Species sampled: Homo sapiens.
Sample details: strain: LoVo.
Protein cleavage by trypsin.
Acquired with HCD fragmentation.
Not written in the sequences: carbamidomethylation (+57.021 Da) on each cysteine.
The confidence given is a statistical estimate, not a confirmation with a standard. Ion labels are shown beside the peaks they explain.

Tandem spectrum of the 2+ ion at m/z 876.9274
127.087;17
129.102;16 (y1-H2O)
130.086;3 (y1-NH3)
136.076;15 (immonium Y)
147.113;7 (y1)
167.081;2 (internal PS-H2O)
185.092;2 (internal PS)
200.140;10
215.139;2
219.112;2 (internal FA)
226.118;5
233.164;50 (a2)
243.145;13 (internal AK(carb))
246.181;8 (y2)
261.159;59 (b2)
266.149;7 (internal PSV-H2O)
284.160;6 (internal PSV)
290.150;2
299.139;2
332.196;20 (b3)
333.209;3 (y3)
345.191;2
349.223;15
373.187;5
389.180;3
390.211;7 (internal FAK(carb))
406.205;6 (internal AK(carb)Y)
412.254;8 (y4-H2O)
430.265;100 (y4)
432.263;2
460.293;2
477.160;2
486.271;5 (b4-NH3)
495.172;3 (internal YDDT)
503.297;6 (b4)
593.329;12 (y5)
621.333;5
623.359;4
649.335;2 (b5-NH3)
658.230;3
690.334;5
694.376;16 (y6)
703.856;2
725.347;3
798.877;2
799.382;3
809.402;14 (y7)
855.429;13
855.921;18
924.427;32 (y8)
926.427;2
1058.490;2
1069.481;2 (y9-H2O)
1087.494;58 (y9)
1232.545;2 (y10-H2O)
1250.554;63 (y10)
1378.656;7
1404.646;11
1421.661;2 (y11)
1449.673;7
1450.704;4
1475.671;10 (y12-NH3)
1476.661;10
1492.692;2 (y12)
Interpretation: LFAK(carb)YYDDTYPSVK
Confidence in the match: likely, 75%
Competing matches: (carb)-LFAKYYDDTYPSVK, long shot, 25%
Positional isomers that this scan does not fully resolve.
Protein: Coatomer subunit zeta-1 (COPZ1, P61923); Residues: 26-39; Neutral mass: 1751.840 Da